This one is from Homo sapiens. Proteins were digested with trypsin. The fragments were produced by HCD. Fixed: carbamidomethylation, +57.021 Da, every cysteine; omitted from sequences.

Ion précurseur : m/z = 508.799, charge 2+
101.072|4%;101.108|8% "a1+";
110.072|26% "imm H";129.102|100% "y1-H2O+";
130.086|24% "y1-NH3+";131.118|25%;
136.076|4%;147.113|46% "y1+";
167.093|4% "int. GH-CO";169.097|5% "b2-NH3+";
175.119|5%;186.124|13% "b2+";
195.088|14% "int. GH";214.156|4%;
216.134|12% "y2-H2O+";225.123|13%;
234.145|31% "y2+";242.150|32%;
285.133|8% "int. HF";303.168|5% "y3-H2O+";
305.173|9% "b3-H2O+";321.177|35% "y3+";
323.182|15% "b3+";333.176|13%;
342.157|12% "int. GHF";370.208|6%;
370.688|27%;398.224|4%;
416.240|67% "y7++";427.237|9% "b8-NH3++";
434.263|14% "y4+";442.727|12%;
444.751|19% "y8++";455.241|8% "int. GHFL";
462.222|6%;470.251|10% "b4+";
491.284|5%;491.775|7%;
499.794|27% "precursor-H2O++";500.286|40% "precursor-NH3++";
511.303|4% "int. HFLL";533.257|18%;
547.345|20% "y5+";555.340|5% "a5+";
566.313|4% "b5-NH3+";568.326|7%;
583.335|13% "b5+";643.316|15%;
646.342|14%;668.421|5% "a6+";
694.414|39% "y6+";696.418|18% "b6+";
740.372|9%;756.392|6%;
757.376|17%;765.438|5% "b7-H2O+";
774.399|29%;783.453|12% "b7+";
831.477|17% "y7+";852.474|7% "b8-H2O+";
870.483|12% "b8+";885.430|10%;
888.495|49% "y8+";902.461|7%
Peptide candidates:
1) KGHFLLSSK (firm, 99%)
Modified residues: none
Elemental formula: C47H77N13O12
Calculated mass: 1015.5815 Da
Explained intensity: 72%
Source protein: E3 ubiquitin-protein ligase TRIM21 (TRIM21, P19474)
Location: 366-374
Neutral mass: 1015.583 Da